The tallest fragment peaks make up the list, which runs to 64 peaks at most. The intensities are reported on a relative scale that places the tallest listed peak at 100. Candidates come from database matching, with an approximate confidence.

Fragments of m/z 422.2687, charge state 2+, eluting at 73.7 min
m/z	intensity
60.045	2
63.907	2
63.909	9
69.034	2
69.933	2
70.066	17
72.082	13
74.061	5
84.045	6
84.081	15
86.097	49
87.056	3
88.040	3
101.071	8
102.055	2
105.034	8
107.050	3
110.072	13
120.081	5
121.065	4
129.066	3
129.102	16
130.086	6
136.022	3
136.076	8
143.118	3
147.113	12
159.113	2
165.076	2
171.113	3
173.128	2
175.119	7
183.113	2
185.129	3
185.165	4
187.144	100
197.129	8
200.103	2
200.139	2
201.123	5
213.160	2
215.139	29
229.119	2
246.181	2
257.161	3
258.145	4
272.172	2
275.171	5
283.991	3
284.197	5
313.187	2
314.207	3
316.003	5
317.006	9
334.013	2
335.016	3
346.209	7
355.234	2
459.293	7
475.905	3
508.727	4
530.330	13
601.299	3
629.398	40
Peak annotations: 147.113 y1 +K, 275.171 y2 +Q, 346.209 y3 +A, 459.293 y4 +L, 530.330 y5 +A, 629.398 y6 +V, 215.139 b2 +TI, 314.207 b3 +V, 129.102 y1-18, 130.086 y1-17, 257.161 y2-18, 258.145 y2-17, 197.129 b2-18, 74.061 a1, 187.144 a2, 143.118 VA-28 internal, 171.113 VA internal, 185.129 AL internal, 185.165 IV-28 internal, 200.103 AQ internal, 213.160 IV internal, 284.197 IVA internal, 313.187 LAQ internal, 355.234 VALA internal, 72.082 V immonium, 84.045 Q-17 immonium, 84.081 K-17 immonium, 86.097 L/I immonium, 101.071 Q immonium
Best match: TIVALAQK, 99%
PTMs: none | Molecular formula: C38H70N10O11 | Precursor error: +0.3 ppm | Intensity explained: 72% | Cleavages seen: 6 of 7 | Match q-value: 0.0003 | Protein's organism: Drosophila melanogaster

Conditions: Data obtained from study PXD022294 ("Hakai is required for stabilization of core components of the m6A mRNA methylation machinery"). The sample was prepared from Drosophila melanogaster. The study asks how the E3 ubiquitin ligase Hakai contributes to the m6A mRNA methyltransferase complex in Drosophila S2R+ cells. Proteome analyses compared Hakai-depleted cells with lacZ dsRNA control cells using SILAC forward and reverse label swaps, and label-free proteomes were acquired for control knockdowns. Recorded for this sample: strain: S2R+; material: cells; genotype: control knockdown (lacZ dsRNA). The digesting enzyme was trypsin. Instrument used: Q Exactive Plus. Fragmentation used: HCD.